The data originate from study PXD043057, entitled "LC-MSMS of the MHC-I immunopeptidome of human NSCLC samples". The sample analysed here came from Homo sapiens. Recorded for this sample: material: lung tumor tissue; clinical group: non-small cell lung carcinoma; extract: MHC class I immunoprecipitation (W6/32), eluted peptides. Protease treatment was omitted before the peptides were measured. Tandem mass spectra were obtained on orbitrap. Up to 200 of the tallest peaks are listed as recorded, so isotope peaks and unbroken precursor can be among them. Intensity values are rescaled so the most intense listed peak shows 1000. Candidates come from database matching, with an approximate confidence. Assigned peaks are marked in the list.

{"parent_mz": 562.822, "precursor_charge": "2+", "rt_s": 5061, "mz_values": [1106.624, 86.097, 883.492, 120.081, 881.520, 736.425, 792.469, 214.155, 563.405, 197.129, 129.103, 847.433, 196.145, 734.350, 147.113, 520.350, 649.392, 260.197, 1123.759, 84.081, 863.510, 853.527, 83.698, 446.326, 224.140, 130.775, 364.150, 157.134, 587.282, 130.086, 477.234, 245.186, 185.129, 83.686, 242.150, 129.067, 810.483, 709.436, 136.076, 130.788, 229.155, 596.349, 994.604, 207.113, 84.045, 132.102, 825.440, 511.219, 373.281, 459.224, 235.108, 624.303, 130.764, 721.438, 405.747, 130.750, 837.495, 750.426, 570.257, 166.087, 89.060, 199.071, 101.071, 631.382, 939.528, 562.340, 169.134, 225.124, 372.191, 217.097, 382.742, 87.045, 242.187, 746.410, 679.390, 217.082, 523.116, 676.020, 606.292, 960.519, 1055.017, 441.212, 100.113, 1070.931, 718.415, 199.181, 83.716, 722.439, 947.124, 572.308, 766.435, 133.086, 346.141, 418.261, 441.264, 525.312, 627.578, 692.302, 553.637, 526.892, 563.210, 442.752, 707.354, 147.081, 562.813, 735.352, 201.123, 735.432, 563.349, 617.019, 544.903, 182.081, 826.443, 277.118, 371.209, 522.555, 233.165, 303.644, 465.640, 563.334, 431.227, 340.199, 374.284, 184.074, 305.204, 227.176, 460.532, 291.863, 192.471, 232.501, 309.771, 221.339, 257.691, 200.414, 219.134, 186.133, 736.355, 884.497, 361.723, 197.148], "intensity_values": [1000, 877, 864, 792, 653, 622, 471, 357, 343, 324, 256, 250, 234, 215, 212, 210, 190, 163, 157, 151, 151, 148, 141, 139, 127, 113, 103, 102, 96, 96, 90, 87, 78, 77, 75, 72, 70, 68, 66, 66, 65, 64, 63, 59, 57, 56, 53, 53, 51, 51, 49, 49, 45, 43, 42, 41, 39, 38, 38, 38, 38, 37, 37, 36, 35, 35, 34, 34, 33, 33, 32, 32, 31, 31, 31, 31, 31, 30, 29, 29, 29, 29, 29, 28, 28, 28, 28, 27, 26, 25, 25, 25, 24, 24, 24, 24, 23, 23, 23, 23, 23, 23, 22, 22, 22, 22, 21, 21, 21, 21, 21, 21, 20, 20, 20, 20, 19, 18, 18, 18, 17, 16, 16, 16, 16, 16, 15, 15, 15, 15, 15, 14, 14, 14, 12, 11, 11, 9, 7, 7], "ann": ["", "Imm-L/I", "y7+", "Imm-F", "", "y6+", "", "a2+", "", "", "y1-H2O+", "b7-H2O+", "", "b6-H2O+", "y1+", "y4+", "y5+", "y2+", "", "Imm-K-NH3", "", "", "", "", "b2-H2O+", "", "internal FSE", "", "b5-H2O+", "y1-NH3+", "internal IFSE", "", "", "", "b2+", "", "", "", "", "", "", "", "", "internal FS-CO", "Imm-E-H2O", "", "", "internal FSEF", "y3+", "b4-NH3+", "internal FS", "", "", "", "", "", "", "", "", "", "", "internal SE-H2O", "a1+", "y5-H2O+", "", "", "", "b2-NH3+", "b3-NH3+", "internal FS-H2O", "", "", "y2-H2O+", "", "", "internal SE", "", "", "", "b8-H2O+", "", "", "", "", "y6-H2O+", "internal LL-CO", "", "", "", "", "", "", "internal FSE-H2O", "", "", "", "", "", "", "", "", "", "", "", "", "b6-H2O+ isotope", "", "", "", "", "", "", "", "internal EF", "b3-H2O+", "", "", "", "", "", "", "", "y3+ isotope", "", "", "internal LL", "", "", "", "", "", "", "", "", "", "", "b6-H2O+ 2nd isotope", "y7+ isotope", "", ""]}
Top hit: QIFSEFLLK - secure, 99%
Mods: none | Elemental formula: C55H85N11O14 | Calculated mass: 1123.6277 Da | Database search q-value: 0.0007 | Protein: Dual E2 ubiquitin-conjugating enzyme/E3 ubiquitin-protein ligase BIRC6 (BIRC6, Q9NR09) | Organism: Homo sapiens | Residues whose order the peaks leave open: Q1-I2